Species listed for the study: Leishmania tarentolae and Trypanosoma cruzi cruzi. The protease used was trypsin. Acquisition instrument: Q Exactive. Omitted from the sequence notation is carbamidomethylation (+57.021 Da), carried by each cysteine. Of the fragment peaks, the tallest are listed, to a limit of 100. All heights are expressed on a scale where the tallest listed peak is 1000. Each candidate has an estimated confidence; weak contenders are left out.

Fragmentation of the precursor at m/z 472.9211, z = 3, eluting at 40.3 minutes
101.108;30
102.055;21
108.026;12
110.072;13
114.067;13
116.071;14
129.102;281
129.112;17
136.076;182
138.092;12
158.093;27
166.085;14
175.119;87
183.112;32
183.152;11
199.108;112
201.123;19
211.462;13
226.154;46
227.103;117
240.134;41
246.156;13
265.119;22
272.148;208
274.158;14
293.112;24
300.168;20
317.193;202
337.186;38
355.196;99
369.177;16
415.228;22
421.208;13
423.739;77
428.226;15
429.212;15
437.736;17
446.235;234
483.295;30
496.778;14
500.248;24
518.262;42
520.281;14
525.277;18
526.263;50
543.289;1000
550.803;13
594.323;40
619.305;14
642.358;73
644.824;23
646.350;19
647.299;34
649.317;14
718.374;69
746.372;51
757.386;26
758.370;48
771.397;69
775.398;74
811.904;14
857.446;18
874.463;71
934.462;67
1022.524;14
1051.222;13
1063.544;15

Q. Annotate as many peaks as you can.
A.
175.119  y1
246.156  y2
317.193  y3
446.235  y4
543.289  y5
272.148  y5(2+)
642.358  y6
771.397  y7
934.462  y8
644.824  y11(2+)
226.154  b2
355.196  b3
483.295  b4
646.350  b5
775.398  b6
874.463  b7
437.736  b7(2+)
158.093  y1-NH3
300.168  y3-NH3
428.226  y4-H2O
429.212  y4-NH3
525.277  y5-H2O
526.263  y5-NH3
337.186  b3-H2O
757.386  b6-H2O
758.370  b6-NH3
857.446  b7-NH3
101.108  a1
199.108  internal-PE-CO
227.103  internal-PE
265.119  internal-YE-CO
293.112  internal-YE
369.177  internal-PEAA
421.208  internal-EKY
518.262  internal-PEKY
647.299  internal-PEKYE
746.372  internal-PEKYEV
102.055  imm(E)
129.112  imm(R)
136.076  imm(Y)

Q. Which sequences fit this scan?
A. {"KPEKYEVPEAAR": "secure"}